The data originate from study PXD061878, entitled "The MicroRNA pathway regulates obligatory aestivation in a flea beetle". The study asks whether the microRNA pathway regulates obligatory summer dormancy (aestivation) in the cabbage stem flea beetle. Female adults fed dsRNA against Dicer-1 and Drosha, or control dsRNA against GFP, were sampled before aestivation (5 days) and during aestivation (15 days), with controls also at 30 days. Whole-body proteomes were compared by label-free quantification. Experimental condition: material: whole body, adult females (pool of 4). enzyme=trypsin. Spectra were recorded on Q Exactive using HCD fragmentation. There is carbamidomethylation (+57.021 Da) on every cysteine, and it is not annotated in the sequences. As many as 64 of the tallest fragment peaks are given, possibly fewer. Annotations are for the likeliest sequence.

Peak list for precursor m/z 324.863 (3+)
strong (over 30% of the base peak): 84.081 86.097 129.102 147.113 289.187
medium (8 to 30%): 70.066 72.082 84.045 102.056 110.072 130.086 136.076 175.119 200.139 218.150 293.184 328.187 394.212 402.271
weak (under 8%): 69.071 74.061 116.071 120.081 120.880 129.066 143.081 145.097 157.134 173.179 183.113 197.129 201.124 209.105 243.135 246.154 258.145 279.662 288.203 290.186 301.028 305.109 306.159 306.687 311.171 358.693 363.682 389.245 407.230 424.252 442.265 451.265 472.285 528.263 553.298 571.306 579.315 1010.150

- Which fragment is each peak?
  86.097 (Imm-L/I); 147.113 (y1); 289.187 (y3); 129.102 (y1-H2O); 84.081 (Imm-K-NH3); 218.150 (y2); 130.086 (y1-NH3); 84.045 (Imm-E-H2O); 200.139 (b2); 102.056 (Imm-E); 402.271 (y4); 442.265 (b4); 571.306 (b5); 74.061 (y1++); 243.135 (internal-LE); 201.124 (y2-NH3); 145.097 (y3++); 424.252 (b4-H2O); 143.081 (internal-AA); 553.298 (b5-H2O); 183.113 (b2-NH3)

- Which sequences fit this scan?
  AKLEEIAAK
Probability: 0.99

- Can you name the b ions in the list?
  b2, b4 and b5.

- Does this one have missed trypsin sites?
  After K2; 1 in total.

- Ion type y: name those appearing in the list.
  y1, y2, y3 and y4.

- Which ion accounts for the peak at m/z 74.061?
  The peak at m/z 74.061 is the ion y1++, which here means the last residue (K), charge 2+.